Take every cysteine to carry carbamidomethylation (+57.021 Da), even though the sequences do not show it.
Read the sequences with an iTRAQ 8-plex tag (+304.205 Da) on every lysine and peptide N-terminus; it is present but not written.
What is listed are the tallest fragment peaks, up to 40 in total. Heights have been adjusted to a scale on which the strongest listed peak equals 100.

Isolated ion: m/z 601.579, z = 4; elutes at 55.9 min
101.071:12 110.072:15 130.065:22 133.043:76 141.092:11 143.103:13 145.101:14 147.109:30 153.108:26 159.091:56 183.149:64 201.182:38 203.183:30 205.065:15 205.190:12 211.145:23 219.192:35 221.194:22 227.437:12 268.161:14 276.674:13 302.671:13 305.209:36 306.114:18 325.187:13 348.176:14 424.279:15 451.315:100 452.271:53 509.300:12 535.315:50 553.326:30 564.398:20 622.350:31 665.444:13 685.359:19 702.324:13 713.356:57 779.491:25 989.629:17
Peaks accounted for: 451.315 [y1], 564.398 [y2], 665.444 [y3], 779.491 [y4], 989.629 [y6], 553.326 [b2], 713.356 [b3], 535.315 [b2-H2O], 424.279 [a1], 685.359 [a3], 325.187 [internal PIN], 702.324 [internal PLTGM[+15.9949]W], 133.043 [C(cam) immonium], 159.091 [W immonium], 305.209 [tag ion]
Match: FTCPLTGM[+15.9949]WPINTLK
Match confidence: 99%
Runners-up: none close
Modified residues: oxidation on M8 | Formula: C96[13C]14H175N25[15N]2O28S2 | Calculated monoisotopic mass: 2402.2952 Da | From protein: Beta-2-glycoprotein 1 (APOH, A0A452FXZ3) | Residues: 64-78 | Protein's organism: Capra hircus | Order taken from the database: F1-T2, P4-W9, P10-I11

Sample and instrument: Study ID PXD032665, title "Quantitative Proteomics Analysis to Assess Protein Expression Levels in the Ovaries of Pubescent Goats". Sample organism: Capra hircus. Sample details: strain: Anhui white goat; material: ovary; itraq mix: prepubertal and pubertal ovaries. Digestion: trypsin. MS instrument: Q Exactive HF.